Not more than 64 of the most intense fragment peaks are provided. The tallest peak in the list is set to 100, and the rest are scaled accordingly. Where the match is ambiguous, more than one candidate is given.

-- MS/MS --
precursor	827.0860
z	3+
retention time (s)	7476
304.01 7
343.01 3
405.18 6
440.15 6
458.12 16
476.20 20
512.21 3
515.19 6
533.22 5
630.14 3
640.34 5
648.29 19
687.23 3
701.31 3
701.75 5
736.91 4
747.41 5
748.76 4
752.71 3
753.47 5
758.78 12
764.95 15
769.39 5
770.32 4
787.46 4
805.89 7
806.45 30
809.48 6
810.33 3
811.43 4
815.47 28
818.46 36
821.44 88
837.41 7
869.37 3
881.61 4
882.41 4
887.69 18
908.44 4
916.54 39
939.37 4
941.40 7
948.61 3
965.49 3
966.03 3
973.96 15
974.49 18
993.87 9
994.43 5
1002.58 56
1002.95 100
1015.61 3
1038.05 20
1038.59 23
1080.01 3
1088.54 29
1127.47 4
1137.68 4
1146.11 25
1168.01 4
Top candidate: TSDTAGDGTTTATVLAQAIYAEGHK (probable, 90%)
Modified residues: none
Formula: C104H167N29O41
Explained intensity: 56%
Protein's organism: Desulfococcus multivorans
Observed mass: 2478.236 Da
Peaks accounted for: 837.41 [y16²⁺], 916.54 [y18²⁺], 974.49 [y19²⁺], 1002.95 [y20²⁺], 1038.05 [y21²⁺], 1088.54 [y22²⁺], 1146.11 [y23²⁺], 304.01 [b3], 405.18 [b4], 476.20 [b5], 533.22 [b6], 648.29 [b7], 806.45 [b9], 640.34 [b14²⁺], 458.12 [b5-H2O], 515.19 [b6-H2O], 993.87 [y20-H2O²⁺ or y20-NH3²⁺], 821.44 [precursor-H2O³⁺]

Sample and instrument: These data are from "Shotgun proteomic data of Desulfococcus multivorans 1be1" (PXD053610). The sample analysed here came from Desulfococcus multivorans DSM 2059. Proteogenomic study of how Desulfobacteraceae sulfate-reducing bacteria achieve nutritional versatility. Desulfococcus multivorans 1be1 was grown on many single substrates (17 conditions), and whole-cell soluble proteomes from three biological replicates per substrate were profiled by shotgun LC-MS/MS to find substrate-specific and constitutive proteins. Experimental condition: strain: 1be1 (DSM 2059); material: cells; extract: whole-cell lysate, tryptic digest (soluble proteins, shotgun). Protein digestion was performed with trypsin. The mass spectrometer was Bruker Daltonics amaZon series. Low-resolution MS/MS; allow 0.5 m/z on fragment masses.